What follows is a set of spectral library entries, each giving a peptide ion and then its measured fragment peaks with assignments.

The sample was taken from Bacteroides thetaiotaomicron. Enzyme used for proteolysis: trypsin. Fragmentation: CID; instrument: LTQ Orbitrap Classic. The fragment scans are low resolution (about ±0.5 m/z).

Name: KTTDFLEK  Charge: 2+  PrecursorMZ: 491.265
235.21 , 16
263.19 , 15
428.44 , 14
429.35 , 15
446.34 , 83 <b4>
447.43 , 12 <b4+i>
451.97 , 16
460.44 , 25
464.93 , 30
469.58 , 15
472.36 , 14
473.55 , 97
474.40 , 13
479.31 , 26
482.63 , 999 <precursor-H2O²⁺>
483.41 , 103
484.50 , 14
532.28 , 14
536.39 , 93 <y4>
537.43 , 16 <y4+i>
620.42 , 11
627.99 , 12
706.52 , 13
719.48 , 47
751.78 , 19
752.47 , 87 <y6>
753.52 , 15 <y6+i>
817.46 , 19
835.52 , 89 <b7>
836.61 , 20 <b7+i>
853.47 , 306 <y7>
854.51 , 43 <y7+i>
863.48 , 25
Match probability: 99%

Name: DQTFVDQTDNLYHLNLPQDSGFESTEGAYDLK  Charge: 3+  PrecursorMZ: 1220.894
863.79 , 144
872.54 , 999 <y16²⁺>
873.16 , 616
929.02 , 244 <y17²⁺>
929.74 , 149
951.12 , 183
959.44 , 135 <b16²⁺>
960.08 , 128
983.51 , 166 <y9>
1111.37 , 190 <y20²⁺>
1112.47 , 137 <y10>
1129.65 , 94 <b19²⁺>
1173.33 , 115 <b20²⁺>
1193.27 , 142
1203.24 , 114
1306.63 , 111
1316.61 , 89 <y12>
1340.39 , 114
1363.99 , 118 <y24²⁺>
1403.69 , 136 <y13>
1414.80 , 127
1478.60 , 154 <y26²⁺>
1489.47 , 86
1498.45 , 120 <b26²⁺>
1518.74 , 119 <y14>
1536.04 , 514 <y27²⁺>
1536.91 , 112
1562.53 , 142 <b28²⁺>
1585.23 , 108 <y28²⁺>
1586.00 , 274
1658.86 , 104 <y29²⁺>
1659.57 , 131
1701.11 , 115
1701.74 , 150
1709.65 , 131 <y30²⁺>
1743.78 , 335 <y16>
1744.78 , 203 <y16+i>
1804.82 , 140 <b15>
1917.92 , 604 <b16>
1919.02 , 397 <b16+i>
Match probability: 99%

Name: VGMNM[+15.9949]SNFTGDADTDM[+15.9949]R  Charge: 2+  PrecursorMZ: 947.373
322.20 , 135 <y2>
474.30 , 48
538.33 , 166 <y4>
589.31 , 46
653.44 , 191 <y5>
724.35 , 326 <y6>
733.32 , 57 <b7-NH3>
790.66 , 52
803.95 , 89 <y14²⁺>
839.32 , 80 <y7>
869.58 , 102 <y15²⁺>
878.45 , 45 <y8-H2O>
880.43 , 123 <b8-NH3>
896.44 , 406 <y8>
897.61 , 219 <y8+i>
906.42 , 123
907.07 , 225
915.57 , 999
920.72 , 52
928.52 , 52
929.46 , 178
930.10 , 380
938.45 , 115 <precursor-H2O²⁺>
980.48 , 77
981.38 , 70
997.44 , 408 <y9>
998.47 , 108 <b9>
1144.50 , 197 <y10>
1170.37 , 246 <b11>
1171.48 , 56 <b11+i>
1241.41 , 67
1258.52 , 97 <y11>
1345.56 , 132 <y12>
1356.49 , 171 <b13>
1357.48 , 45 <b13+i>
1492.49 , 70 <y13>
1554.62 , 62 <b15-H2O>
1555.58 , 46
1572.57 , 217 <b15>
1573.56 , 73 <b15+i>
Match probability: 95%
Alternatives: VGM[+15.9949]NMSNFTGDADTDM[+15.9949]R (5%)

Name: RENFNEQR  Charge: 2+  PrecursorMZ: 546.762
175.13 , 49 <y1>
241.14 , 18
252.18 , 16
267.22 , 31
268.37 , 28
269.25 , 27
285.36 , 50 <y2-H2O>
286.25 , 105 <b2>
303.26 , 575 <y2>
304.30 , 59
400.27 , 39 <b3>
432.43 , 17
512.29 , 20
517.33 , 32
519.40 , 50 <a4>
524.89 , 51
525.88 , 16
528.44 , 95 <y4-H2O>
529.55 , 199
530.41 , 35
537.12 , 25
538.47 , 999
644.39 , 28 <b5-NH3>
661.45 , 97 <b5>
662.49 , 35 <b5+i>
693.44 , 20 <y5>
762.45 , 106 <a6>
763.59 , 37
773.46 , 82 <b6-NH3>
774.37 , 23 <b6-NH3+i>
790.47 , 841 <b6>
791.44 , 269 <b6+i>
807.48 , 70 <y6>
808.50 , 34 <y6+i>
901.47 , 25 <b7-NH3>
918.53 , 129 <b7>
919.54 , 71
936.59 , 68 <y7>
937.64 , 30 <y7+i>
1033.56 , 42
Match probability: 99%